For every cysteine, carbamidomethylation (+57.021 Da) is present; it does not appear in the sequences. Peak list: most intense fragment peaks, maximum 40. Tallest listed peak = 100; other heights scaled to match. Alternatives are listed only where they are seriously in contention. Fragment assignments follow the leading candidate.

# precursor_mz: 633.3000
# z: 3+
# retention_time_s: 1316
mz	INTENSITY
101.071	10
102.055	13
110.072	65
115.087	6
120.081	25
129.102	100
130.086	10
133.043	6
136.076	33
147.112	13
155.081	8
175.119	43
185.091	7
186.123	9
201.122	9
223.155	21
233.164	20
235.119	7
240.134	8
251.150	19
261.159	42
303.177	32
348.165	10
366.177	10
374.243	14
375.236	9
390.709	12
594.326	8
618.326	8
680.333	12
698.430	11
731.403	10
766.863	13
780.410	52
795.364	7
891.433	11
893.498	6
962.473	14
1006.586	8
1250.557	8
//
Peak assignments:
- immonium Q, 101.07
- immonium H, 110.07
- immonium C(cam), 133.04
- y1, 175.12
- a2, 223.16
- b2, 251.15
- b3-18, 348.17
- b3, 366.18
- y3, 375.24
- y5, 618.33
- y6, 731.40
- y13(2+), 766.86
- y7, 891.43
- y8, 962.47
- y10, 1250.56
Match: HLDPGKCQACLQDVTR
Estimated confidence: 0.90
Matched intensity: 35%
Backbone bonds with an ion: 9 of 15
Observed mass: 1896.878 Da

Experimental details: The origin of the sample is Homo sapiens. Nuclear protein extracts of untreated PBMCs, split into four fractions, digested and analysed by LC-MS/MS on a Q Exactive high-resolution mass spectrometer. Proteolytic enzyme: trypsin. Acquired with HCD fragmentation.